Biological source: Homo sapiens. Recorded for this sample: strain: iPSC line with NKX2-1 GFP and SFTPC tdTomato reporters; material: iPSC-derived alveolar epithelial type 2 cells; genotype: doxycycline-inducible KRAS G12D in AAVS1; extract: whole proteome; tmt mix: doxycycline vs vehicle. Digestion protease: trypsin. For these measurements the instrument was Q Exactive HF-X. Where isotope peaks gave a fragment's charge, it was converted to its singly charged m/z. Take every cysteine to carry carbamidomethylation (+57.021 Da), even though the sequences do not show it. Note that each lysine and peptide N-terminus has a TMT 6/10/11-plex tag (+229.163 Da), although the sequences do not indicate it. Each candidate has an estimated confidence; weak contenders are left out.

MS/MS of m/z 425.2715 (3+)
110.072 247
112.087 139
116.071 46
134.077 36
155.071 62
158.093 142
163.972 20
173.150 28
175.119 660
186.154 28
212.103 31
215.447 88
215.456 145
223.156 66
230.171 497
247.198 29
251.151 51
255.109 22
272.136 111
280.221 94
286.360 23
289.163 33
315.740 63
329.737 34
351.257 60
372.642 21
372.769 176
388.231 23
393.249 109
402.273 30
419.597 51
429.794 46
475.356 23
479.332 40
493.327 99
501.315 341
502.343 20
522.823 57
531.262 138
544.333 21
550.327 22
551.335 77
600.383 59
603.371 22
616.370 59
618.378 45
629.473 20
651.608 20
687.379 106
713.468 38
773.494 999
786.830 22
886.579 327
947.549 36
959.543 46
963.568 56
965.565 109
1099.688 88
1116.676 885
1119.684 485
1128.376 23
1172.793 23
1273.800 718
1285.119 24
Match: KADLVNR
Estimated confidence: firm
Runners-up: -
Modified residues: only the fixed ones
Formula: C50[13C]8H102N14[15N]2O15
Monoisotopic mass: 1272.7920 Da
Precursor mass error: +0.6 ppm
Explained intensity: 53%
Bond coverage: 6 of 6
Protein: Programmed cell death 6-interacting protein (PDCD6IP, Q8WUM4)
Precursor neutral mass: 1272.793 Da
Peak annotations: 175.12 = y1 | 289.16 = y2 | 388.23 = y3 | 501.32 = y4 | 687.38 = y6 | 329.74 = b2(2+) | 773.49 = b3 | 886.58 = b4 | 493.33 = b5(2+) | 1099.69 = b6 | 158.09 = y1-NH3 | 272.14 = y2-NH3 | 419.60 = precursor-NH3(3+) | 1273.80 = precursor | 112.09 = imm R-NH3 | 230.17 = cleaved tag